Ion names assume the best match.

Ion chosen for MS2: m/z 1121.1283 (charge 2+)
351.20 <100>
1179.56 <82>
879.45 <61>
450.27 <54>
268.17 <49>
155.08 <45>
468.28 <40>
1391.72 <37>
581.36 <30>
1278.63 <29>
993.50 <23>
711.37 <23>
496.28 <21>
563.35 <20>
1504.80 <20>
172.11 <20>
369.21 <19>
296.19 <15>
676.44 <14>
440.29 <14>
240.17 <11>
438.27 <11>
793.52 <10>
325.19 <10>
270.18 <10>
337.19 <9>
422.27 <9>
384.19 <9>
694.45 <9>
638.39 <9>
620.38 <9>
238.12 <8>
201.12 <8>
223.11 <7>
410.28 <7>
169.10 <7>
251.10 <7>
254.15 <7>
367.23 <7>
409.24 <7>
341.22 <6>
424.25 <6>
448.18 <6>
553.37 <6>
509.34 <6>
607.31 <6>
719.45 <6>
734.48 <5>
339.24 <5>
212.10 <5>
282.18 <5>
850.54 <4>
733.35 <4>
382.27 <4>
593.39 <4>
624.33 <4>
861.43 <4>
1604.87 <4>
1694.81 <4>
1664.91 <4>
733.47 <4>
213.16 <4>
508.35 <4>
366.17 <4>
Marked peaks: int VPG at 254.15; int PGL at 268.17; b(3) at 270.18; a(4) at 339.24; b(4) at 367.23; int PGLT at 369.21; int PASQ at 384.19; y(3) at 409.24; b(5) at 424.25; int PGLTV at 468.28; y(4) at 496.28; int PGLTVI at 581.36; y(5)-17 at 607.31; b(7)-18 at 620.38; y(5) at 624.33; b(7) at 638.39; y(6) at 711.37; b(8)-18 at 719.45; b(9) at 850.54; y(8) at 879.45; y(9) at 993.50; y(11) at 1179.56; y(12) at 1278.63; y(13) at 1391.72; y(14) at 1504.80
Assignment: GIVPGLTVILVGENPASQSYVK
Probability: 0.99
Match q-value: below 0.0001 | Protein: Bifunctional protein FolD (folD, A0A0B6ASH3) | Location: 30-51 | Stretches of unproven order: G1-V3, L6-T7, G12-E13, P15-A16, Y20-K22

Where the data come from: Sample origin: Priestia megaterium NBRC 15308 = ATCC 14581. Sample conditions: strain: NBRC 15308 (ATCC 14581). Peptides were produced with trypsin as the protease. The data come from Q Exactive.